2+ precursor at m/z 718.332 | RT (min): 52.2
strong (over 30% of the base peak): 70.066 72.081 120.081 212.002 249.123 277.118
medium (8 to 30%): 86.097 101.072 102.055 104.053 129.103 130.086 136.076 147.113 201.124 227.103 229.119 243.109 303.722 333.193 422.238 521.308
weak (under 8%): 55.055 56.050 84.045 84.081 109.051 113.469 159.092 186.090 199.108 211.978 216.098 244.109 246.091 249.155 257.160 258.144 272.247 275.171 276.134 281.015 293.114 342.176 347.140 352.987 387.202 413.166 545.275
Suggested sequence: FEMNTYEVFQK
Assignment confidence: near certain
PTMs: none; Protein's organism: Fructobacillus tropaeoli; Stretches of unproven order: F1-E2, M3-E7
Interpreted peaks: y1 (147.11), y2 (275.17), y3 (422.24), y4 (521.31), b2 (277.12), y1-18 (129.10), y1-17 (130.09), y2-18 (257.16), y2-17 (258.14), a2 (249.12), internal-EV-28 (201.12), internal-NT (216.10), internal-EV (229.12), internal-MN (246.09), internal-FQ (276.13), internal-YE (293.11), internal-MNT (347.14), V immonium (72.08), E-18 immonium (84.05), K-17 immonium (84.08), Q immonium (101.07), E immonium (102.06), M immonium (104.05), F immonium (120.08), Y immonium (136.08)

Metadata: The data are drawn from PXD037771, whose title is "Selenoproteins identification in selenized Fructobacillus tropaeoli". This sample is of Fructobacillus tropaeoli origin. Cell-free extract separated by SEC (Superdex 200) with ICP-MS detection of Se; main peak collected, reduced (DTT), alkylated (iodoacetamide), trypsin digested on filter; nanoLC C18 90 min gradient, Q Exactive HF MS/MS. Digestion of the proteins employed trypsin. How were the spectra acquired? On Q Exactive HF, using HCD.